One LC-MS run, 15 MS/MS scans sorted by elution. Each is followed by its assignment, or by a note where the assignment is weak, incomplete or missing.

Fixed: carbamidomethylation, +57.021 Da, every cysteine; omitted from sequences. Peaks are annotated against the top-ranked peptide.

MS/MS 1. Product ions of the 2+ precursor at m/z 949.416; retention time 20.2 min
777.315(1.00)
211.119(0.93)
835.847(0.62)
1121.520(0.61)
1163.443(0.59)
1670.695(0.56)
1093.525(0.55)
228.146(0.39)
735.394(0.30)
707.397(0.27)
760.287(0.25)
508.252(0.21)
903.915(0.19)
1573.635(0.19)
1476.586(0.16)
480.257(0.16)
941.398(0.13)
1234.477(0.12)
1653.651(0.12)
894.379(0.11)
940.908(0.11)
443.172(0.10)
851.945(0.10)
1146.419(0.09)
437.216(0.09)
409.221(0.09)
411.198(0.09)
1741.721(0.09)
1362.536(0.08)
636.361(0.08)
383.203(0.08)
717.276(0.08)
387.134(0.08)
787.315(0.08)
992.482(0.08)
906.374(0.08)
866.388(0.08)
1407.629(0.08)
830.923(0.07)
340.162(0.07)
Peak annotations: 211.119 (b2-NH3+), 228.146 (b2+), 340.162 (int(PGGGA)), 387.134 (int(PCE)), 411.198 (int(PGGGAA)), 437.216 (int(PPGGGA)), 443.172 (int(PGCQ)), 707.397 (a9+), 735.394 (b9+), 760.287 (y6-NH3+), 777.315 (y6+), 787.315 (y15++), 835.847 (y16++), 940.908 (parent-NH3++), 992.482 (b11+), 1093.525 (a12+), 1121.520 (b12+), 1146.419 (y9-NH3+), 1163.443 (y9+), 1234.477 (y10+), 1362.536 (y12+), 1476.586 (y14+), 1573.635 (y15+), 1653.651 (y16-NH3+), 1670.695 (y16+)
Leading candidate: ARPPGGGAAPCEPGCQCR
Chance of being right: 90%
Mods: only the fixed ones
Measured neutral mass: 1896.817 Da
Stretches of unproven order: A1-R2, G7-A8, P10-C11, P13-R18

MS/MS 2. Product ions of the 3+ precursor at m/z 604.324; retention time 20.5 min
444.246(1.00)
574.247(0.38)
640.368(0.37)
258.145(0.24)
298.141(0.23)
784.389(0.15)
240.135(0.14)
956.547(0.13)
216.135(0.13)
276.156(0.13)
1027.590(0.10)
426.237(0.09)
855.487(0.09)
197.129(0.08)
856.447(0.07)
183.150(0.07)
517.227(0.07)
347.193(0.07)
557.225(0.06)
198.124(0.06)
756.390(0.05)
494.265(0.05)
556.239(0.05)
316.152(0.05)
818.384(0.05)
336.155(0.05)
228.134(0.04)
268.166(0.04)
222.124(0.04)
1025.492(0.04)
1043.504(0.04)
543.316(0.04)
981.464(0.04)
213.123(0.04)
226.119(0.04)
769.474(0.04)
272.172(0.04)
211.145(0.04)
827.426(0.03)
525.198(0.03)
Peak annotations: 183.150 (int(PL-CO)), 197.129 (int(PV)), 198.124 (int(SK-H2O)), 211.145 (int(PL)), 216.135 (int(SK)), 240.135 (b2-H2O+), 258.145 (b2+), 268.166 (int(GPL)), 276.156 (y2+), 298.141 (b3-NH3+), 336.155 (b7++), 347.193 (y3+), 426.237 (y4-H2O+), 444.246 (y4+), 494.265 (int(PVPAE)), 517.227 (b5+), 543.316 (y5+), 556.239 (b6-H2O+), 557.225 (b6-NH3+), 574.247 (b6+), 640.368 (y6+), 756.390 (a8+), 784.389 (b8+), 855.487 (y8+), 956.547 (y9+), 1025.492 (b11-H2O+), 1027.590 (y10+), 1043.504 (b11+)
Leading candidate: KEGSDGPLATSKPVPAEK
Chance of being right: 99%
Mods: none
Measured neutral mass: 1809.950 Da
Stretches of unproven order: K1-E2, G3-D5, E17-K18

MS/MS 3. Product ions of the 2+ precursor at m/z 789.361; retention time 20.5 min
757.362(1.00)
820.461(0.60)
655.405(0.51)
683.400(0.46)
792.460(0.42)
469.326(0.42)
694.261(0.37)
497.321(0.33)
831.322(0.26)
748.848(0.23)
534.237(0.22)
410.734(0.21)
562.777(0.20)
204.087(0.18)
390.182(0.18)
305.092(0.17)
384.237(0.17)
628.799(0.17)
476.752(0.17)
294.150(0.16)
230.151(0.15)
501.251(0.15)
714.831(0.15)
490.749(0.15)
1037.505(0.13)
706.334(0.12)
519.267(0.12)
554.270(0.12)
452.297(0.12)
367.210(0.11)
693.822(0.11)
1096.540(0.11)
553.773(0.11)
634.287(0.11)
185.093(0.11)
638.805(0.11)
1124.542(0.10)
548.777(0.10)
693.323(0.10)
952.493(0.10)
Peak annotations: 230.151 (y2-CH4SO+), 294.150 (y2+), 305.092 (int(CGS)), 367.210 (b4-NH3+), 384.237 (b4+), 390.182 (y3-CH4SO+), 410.734 (b7++), 469.326 (a5+), 490.749 (b8++), 497.321 (b5+), 519.267 (b9++), 534.237 (y5-CH4SO+), 553.773 (b10-H2O++), 554.270 (b10-NH3++), 562.777 (b10++), 634.287 (b11-NH3++), 655.405 (a6+), 683.400 (b6+), 757.362 (parent-CH4SO++), 792.460 (a7+), 820.461 (b7+), 831.322 (y7-CH4SO+), 1037.505 (b9+), 1124.542 (b10+)
Leading candidate: RAVGIWHCGSCM[+15.9949]K
Chance of being right: 99%
Mods: oxidation on M12
Measured neutral mass: 1576.707 Da
Stretches of unproven order: R1-G4, M12-K13

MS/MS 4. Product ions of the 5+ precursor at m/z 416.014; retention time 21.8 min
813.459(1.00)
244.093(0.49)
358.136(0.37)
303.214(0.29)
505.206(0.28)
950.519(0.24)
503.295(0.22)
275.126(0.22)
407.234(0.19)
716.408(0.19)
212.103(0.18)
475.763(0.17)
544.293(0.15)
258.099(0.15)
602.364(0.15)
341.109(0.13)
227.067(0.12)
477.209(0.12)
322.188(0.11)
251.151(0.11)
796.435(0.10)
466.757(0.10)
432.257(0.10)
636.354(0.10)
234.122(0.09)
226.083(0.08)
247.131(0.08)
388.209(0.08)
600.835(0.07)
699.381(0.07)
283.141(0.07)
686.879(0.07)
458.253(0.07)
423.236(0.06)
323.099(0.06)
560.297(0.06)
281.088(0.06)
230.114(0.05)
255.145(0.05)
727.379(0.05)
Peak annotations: 212.103 (int(PN)), 226.083 (b2-H2O+), 227.067 (b2-NH3+), 230.114 (int(GAT)), 244.093 (b2+), 247.131 (int(HH-CO)), 251.151 (int(IH)), 275.126 (int(HH)), 303.214 (y2+), 322.188 (int(AIH)), 341.109 (b3-NH3+), 358.136 (b3+), 388.209 (int(IHH)), 407.234 (y7++), 423.236 (int(TAIH)), 432.257 (y3+), 458.253 (y12+++), 466.757 (y8-H2O++), 475.763 (y8++), 477.209 (a4+), 503.295 (y4+), 505.206 (b4+), 544.293 (y9++), 600.835 (y10++), 602.364 (y5+), 636.354 (y11++), 686.879 (y12++), 699.381 (y6-NH3+), 716.408 (y6+), 796.435 (y7-NH3+), 813.459 (y7+), 950.519 (y8+)
Leading candidate: DQNFAGATAIHHPNVAEKR
Chance of being right: 99%
Mods: none
Measured neutral mass: 2075.034 Da
Stretches of unproven order: D1-Q2, A5-A7, K18-R19

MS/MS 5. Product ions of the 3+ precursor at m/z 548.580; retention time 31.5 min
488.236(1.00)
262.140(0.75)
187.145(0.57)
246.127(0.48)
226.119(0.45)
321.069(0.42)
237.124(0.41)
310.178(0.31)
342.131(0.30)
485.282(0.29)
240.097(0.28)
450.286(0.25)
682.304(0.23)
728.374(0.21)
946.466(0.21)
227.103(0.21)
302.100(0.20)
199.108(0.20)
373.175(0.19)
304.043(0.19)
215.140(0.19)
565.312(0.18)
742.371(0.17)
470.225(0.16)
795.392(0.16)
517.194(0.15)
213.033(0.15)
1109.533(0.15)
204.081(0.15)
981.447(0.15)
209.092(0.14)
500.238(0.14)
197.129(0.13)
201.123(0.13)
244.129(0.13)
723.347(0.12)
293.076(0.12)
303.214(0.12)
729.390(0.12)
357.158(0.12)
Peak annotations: none
Leading candidate: not identified
Measured neutral mass: 1642.718 Da

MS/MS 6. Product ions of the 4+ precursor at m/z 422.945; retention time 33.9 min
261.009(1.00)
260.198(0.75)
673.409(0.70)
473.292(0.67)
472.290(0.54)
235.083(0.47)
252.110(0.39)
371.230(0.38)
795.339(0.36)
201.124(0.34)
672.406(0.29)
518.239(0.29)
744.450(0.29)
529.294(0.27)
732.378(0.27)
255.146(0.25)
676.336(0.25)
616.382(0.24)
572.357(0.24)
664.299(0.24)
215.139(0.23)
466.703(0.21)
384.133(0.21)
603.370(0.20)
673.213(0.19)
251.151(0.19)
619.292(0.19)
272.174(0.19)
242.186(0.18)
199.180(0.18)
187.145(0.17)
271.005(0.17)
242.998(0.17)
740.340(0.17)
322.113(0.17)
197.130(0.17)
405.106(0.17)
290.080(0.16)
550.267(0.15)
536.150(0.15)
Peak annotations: 242.186 (y2-H2O+), 260.198 (y2+), 322.113 (b3-NH3+), 371.230 (y3-H2O+), 466.703 (y7++), 664.299 (y5+), 740.340 (b7-NH3+), 795.339 (y6+)
Leading candidate: SNHTGFLHMDCEIK
Chance of being right: 90%
Mods: only the fixed ones
Measured neutral mass: 1687.751 Da
Stretches of unproven order: S1-L7, D10-E12, I13-K14

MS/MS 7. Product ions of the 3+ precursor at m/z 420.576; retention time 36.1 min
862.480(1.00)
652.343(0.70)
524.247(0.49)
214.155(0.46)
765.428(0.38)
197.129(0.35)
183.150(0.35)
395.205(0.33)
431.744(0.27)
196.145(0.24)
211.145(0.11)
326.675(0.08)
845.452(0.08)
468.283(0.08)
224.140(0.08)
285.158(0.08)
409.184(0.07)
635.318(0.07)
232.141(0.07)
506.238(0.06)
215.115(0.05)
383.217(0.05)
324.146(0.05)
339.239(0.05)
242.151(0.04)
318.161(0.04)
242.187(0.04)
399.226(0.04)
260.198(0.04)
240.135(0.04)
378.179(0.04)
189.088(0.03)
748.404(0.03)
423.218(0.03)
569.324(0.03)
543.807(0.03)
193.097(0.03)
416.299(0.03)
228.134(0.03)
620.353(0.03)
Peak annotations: 228.134 (b2+), 285.158 (b3+), 431.744 (y7++), 845.452 (y7-NH3+), 862.480 (y7+)
Leading candidate: VQGLVISQM[+15.9949]LR
Chance of being right: 55%
Other possibilities: something else 45%
Measured neutral mass: 1258.706 Da

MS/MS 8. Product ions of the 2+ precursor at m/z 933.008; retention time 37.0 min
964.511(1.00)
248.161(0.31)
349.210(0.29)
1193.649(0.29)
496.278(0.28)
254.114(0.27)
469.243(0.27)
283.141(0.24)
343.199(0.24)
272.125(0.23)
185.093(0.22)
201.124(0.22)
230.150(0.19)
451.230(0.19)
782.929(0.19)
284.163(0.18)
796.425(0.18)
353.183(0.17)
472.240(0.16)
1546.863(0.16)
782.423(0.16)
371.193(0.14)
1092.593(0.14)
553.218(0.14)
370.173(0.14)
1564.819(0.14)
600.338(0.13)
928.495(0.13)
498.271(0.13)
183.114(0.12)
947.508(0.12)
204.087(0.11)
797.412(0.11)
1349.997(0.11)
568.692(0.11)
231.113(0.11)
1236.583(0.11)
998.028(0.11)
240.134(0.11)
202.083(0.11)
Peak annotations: 183.114 (b2-H2O+), 185.093 (int(PS)), 201.124 (b2+), 202.083 (int(NS)), 230.150 (y2-H2O+), 248.161 (y2+), 254.114 (int(PSS-H2O)), 272.125 (int(PSS)), 283.141 (int(PAN)), 284.163 (b3-H2O+), 349.210 (y3+), 370.173 (int(PANS)), 371.193 (int(PSSV)), 469.243 (int(PANSV)), 472.240 (int(PSSVT)), 496.278 (y4+), 600.338 (int(PSSVTK)), 782.423 (y15++), 782.929 (y15++ M+1), 796.425 (y7+), 964.511 (y9+), 1193.649 (y11+)
Leading candidate: LSTPSSVTKPANSVFTTK
Chance of being right: 99%
Mods: none
Measured neutral mass: 1864.001 Da
Stretches of unproven order: L1-S2, P4-V7, T8-K9, P10-A11, N12-V14, T17-K18

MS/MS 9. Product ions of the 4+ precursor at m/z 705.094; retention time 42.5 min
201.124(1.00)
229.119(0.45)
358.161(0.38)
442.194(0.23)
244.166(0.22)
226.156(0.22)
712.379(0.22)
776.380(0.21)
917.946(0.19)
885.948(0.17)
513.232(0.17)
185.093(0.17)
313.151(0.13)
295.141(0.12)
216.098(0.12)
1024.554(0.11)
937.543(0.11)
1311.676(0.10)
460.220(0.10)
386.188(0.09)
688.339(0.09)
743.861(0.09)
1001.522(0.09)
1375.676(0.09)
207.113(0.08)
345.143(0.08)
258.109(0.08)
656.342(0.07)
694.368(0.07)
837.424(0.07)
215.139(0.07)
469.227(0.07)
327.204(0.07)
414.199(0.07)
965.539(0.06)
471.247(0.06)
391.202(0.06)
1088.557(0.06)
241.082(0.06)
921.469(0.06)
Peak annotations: 185.093 (int(PS)), 201.124 (a2+), 216.098 (int(SQ)), 226.156 (y2-H2O+), 229.119 (b2+), 244.166 (y2+), 258.109 (int(QE)), 295.141 (int(PSQ-H2O)), 313.151 (int(PSQ)), 327.204 (y3-CH4SO+), 345.143 (int(SQE)), 358.161 (b3+), 386.188 (int(KPC)), 391.202 (y3+), 442.194 (int(PSQE)), 460.220 (int(PSFQ)), 471.247 (b4+), 513.232 (int(PSQEA)), 656.342 (y12-CH4SO++), 688.339 (y12++), 712.379 (y6-CH4SO+), 743.861 (y13-NH3++), 776.380 (y6+), 885.948 (y16-CH4SO++), 917.946 (y16++), 1001.522 (y8+), 1088.557 (y9+), 1311.676 (y12-CH4SO+), 1375.676 (y12+)
Leading candidate: DLELPSQEAPSFQGTESPKPCKM[+15.9949]PK
Chance of being right: 90%
Mods: oxidation on M23
Measured neutral mass: 2816.347 Da
Stretches of unproven order: D1-L2, P5-A9, P10-Q13, G14-E16, P18-K19, P20-K22, P24-K25

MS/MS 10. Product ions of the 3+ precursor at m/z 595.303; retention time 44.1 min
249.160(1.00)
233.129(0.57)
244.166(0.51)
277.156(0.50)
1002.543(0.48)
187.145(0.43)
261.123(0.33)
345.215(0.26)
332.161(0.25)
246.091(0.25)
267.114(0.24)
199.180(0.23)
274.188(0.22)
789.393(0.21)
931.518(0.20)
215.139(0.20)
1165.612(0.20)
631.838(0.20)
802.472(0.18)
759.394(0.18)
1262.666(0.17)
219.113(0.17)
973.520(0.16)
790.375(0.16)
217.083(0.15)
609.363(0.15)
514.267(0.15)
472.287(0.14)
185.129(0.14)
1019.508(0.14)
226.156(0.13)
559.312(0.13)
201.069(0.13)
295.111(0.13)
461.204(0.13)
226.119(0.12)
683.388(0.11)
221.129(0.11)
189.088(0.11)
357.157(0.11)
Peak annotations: 226.156 (y2-H2O+), 244.166 (y2+), 249.160 (a2+), 277.156 (b2+), 332.161 (int(PYA)), 345.215 (y3+), 461.204 (int(PYAE)), 631.838 (y11++), 802.472 (y7+), 931.518 (y8+), 1002.543 (y9+), 1165.612 (y10+), 1262.666 (y11+)
Leading candidate: LYMNPYAESELKTPK
Chance of being right: 99%
Mods: none
Measured neutral mass: 1782.887 Da
Stretches of unproven order: L1-Y2, M3-N4, S9-K12, P14-K15

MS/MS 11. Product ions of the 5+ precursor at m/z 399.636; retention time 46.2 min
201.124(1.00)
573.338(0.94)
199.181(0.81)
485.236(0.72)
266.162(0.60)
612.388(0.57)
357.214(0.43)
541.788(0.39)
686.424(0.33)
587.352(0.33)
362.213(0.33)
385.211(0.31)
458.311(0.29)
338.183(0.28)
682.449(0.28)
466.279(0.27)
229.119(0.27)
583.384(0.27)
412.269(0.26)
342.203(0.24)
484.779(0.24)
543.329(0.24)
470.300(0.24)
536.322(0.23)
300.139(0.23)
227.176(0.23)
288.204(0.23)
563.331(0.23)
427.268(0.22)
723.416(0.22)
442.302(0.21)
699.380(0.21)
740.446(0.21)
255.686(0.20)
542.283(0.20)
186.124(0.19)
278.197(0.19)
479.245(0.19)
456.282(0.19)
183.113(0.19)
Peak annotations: 338.183 (int(SIH)), 342.203 (int(DII)), 357.214 (b3+), 362.213 (y6-NH3++), 412.269 (y3+), 427.268 (y7++), 442.302 (a4+), 466.279 (int(SIHK)), 470.300 (b4+), 484.779 (y8++), 583.384 (b5+), 612.388 (y5+), 682.449 (b6+), 723.416 (y6-NH3+), 740.446 (y6+)
Leading candidate: LKDIIVMNVDLQSIHKK
Chance of being right: 99%
Mods: none
Measured neutral mass: 1993.144 Da
Stretches of unproven order: L1-D3, M7-V9, S13-I14, H15-K17

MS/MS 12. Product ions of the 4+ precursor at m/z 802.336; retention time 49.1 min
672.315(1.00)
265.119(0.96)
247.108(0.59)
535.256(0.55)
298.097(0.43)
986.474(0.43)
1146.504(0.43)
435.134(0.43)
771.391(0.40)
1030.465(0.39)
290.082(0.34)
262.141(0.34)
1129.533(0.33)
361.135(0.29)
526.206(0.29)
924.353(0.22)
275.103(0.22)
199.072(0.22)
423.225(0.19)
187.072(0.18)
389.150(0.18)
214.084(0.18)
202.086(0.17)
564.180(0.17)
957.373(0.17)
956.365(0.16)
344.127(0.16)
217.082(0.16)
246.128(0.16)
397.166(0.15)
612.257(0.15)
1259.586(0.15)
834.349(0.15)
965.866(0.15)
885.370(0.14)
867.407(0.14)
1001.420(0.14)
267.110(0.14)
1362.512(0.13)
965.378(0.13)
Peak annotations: 262.141 (y2+), 265.119 (a2+), 267.110 (int(HE)), 275.103 (b2-H2O+), 290.082 (int(CE)), 298.097 (int(HC)), 389.150 (int(CLD)), 397.166 (int(VHC)), 435.134 (b3-H2O+), 526.206 (int(HCLD)), 535.256 (y4+), 564.180 (b4-H2O+), 672.315 (y5+), 986.474 (y8+), 1146.504 (y9+), 1259.586 (y10+)
Leading candidate: EYCEFM[+15.9949]HGYFHEEATLCSQVHCLDK
Chance of being right: 90%
Mods: oxidation on M6
Measured neutral mass: 3205.315 Da
Stretches of unproven order: E1-T15, S18-V20, C22-L23, D24-K25
Likely interfering peptide: SSGEIVYCGQVFEK, charge 2, m/z 801.88; its peaks: 361.135 (b4+), 423.225 (y3+), 867.407 (y7+), 1030.465 (y8+), 1129.533 (y9+)

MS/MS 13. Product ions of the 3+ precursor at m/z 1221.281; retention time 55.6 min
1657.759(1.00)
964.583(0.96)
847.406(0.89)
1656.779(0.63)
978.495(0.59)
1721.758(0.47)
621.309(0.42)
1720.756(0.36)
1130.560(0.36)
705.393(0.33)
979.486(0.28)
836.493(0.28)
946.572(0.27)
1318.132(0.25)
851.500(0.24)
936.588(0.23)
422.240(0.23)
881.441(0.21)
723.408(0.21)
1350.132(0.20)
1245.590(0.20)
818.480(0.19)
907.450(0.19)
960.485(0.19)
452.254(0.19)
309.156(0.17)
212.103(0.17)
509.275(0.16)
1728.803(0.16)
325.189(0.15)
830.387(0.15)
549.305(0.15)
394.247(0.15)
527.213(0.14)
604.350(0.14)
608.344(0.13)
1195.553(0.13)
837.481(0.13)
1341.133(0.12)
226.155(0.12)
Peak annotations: 226.155 (b2+), 309.156 (int(PPN)), 325.189 (int(PNL)), 422.240 (int(PPNL)), 509.275 (int(PPNLS)), 549.305 (int(PPPEK)), 621.309 (y5+), 830.387 (y7-NH3+), 847.406 (y7+), 851.500 (b8+), 936.588 (a9+), 946.572 (b9-H2O+), 960.485 (y8+), 964.583 (b9+), 1130.560 (y10-CH4SO+), 1245.590 (y11-CH4SO+), 1720.756 (y15+), 1721.758 (y15+ M+1)
Leading candidate: KPPNLSITIPPPEKETQAPGEQDSM[+15.9949]LPEGFQNR
Chance of being right: 60%
Other possibilities: something else 40%
Measured neutral mass: 3660.821 Da

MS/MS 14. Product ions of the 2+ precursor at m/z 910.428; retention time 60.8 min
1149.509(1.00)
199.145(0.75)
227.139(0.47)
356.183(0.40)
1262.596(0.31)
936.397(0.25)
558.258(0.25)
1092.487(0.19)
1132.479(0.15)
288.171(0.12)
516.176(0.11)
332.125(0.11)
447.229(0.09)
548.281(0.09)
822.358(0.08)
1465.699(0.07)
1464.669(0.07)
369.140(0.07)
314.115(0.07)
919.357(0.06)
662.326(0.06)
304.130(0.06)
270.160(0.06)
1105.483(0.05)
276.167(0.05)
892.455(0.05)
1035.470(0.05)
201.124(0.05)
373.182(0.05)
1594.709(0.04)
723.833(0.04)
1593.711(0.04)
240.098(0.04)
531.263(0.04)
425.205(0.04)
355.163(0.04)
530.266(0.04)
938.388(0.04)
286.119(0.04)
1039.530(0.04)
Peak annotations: 240.098 (b2+), 369.140 (b3+), 516.176 (b4+)
Leading candidate: [-17.0265]-QQEM[+15.9949]MAALTDAIQDKK
Chance of being right: 55%
Other possibilities: something else 45%
Measured neutral mass: 1818.841 Da

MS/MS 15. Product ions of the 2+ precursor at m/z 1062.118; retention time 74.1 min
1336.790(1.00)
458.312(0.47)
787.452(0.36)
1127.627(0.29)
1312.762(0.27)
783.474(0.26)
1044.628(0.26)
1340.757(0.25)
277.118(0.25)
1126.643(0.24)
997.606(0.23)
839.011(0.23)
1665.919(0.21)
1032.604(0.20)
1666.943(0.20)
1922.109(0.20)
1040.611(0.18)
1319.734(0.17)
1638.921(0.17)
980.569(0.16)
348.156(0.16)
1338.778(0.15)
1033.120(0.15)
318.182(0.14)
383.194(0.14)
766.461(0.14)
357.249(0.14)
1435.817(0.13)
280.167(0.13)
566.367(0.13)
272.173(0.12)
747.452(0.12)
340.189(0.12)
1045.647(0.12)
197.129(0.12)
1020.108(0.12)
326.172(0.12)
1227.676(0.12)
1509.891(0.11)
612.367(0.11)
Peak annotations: 197.129 (int(PV)), 277.118 (int(FE)), 318.182 (b3+), 326.172 (int(PVE)), 340.189 (int(PLE)), 348.156 (int(FEA)), 383.194 (int(PVEG)), 458.312 (y4+), 783.474 (y7+), 787.452 (b7+), 839.011 (y15++), 980.569 (b9-NH3+), 997.606 (y9+), 1126.643 (b10+), 1227.676 (b11+), 1312.762 (a12+), 1336.790 (y12+), 1340.757 (b12+), 1665.919 (b15+)
Leading candidate: GIFEALRPLETLPVEGLIR
Chance of being right: 90%
Mods: none
Measured neutral mass: 2122.221 Da
Stretches of unproven order: G1-F3, A5-R7, P8-E10, P13-E15, G16-R19

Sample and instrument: The material is from Homo sapiens. The study asks which proteins bind the ADAM17 cofactor iRhom2 when oncogenic KRAS signalling is active. HA-tagged iRhom2, or empty vector as a bait control, was pulled down with anti-HA beads from HEK293T cells co-expressing GFP or KRAS G12V, in three independent experiments. Sample details: material: cells (anti-HA immunoprecipitate); genotype: HA-iRhom2 wild type; treatment: KRAS G12V expression; medium: DMEM high glucose with 10% FBS; extract: anti-HA pull-down, on-bead tryptic digest. Proteolytic enzyme: trypsin. For these measurements the instrument was Q Exactive and fragmentation was done by HCD.